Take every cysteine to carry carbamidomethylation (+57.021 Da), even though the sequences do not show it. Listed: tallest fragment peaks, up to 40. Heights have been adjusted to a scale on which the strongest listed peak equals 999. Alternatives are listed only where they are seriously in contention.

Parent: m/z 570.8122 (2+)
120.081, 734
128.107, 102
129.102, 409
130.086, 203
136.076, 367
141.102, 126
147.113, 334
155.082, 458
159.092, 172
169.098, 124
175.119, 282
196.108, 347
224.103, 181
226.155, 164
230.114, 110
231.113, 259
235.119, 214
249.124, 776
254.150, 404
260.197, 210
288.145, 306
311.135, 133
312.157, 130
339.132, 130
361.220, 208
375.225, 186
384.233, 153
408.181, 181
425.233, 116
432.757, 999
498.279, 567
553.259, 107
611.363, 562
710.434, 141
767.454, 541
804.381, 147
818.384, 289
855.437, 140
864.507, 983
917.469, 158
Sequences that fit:
1) EFPGVIHSVR [99%]
PTMs: none | Calculated mass: 1139.6087 Da | Backbone bonds with an ion: 7 of 9 | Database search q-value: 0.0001 | Neutral mass: 1139.610 Da
Peak labels: y1 = 175.12, y3 = 361.22, y4 = 498.28, y5 = 611.36, y6 = 710.43, y7 = 767.45, y7++ = 384.23, y8 = 864.51, y8++ = 432.76, y7-H2O++ = 375.23, a2 = 249.12, internal PG = 155.08, internal PGV = 254.15, imm. F = 120.08

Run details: Material from Bombyx mori was analysed. The proteins had been digested by trypsin. Instrument: Orbitrap Exploris 480; fragmentation: HCD.